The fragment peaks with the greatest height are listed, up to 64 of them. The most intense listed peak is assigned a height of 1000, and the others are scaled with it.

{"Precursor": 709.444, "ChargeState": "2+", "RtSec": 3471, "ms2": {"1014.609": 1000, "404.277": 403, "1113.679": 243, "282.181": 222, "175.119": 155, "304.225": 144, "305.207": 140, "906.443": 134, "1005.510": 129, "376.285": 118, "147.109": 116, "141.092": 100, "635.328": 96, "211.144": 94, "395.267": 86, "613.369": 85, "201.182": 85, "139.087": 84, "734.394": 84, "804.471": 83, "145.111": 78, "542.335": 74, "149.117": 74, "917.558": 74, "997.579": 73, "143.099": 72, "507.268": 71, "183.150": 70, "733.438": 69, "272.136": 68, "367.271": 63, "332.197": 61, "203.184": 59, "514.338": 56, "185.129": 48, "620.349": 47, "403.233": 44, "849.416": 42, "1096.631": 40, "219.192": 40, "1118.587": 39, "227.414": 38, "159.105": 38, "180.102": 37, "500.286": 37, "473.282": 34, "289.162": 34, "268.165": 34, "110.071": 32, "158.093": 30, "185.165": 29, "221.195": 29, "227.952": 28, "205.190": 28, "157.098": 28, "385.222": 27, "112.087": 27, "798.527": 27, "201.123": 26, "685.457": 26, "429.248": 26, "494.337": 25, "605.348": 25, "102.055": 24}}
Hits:
1. (+304.21)-VPLALFALNR (secure)
Modifications: an iTRAQ 8-plex tag on the N-terminus | Cleavages seen: 8 of 9 | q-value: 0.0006 | From protein: Xaa-Pro dipeptidase (PEPD, A0A452ES46) | Residues: 18-27 | Order not shown by the fragments: A7-L8
Fragment ions: imm. R-NH3 (112.087), y1-NH3 (158.093), y1 (175.119), int PL-CO (183.150), int LA (185.129), int PL (211.144), y2-NH3 (272.136), int PLA (282.181), y2 (289.162), int ALF (332.197), a1 (376.285), y3-NH3 (385.222), int PLAL (395.267), int ALFA (403.233), b1 (404.277), y4 (473.282), int PLALF (542.335), int PLALFA (613.369), y5 (620.349), b4 (685.457), y6 (733.438), b5 (798.527), y7 (804.471), y8 (917.558), y9-NH3 (997.579), y9 (1014.609)

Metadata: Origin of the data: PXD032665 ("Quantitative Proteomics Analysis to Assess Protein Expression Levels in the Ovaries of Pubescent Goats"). Taxonomy: Capra hircus. Protease for the digest: trypsin. The instrument was Q Exactive HF.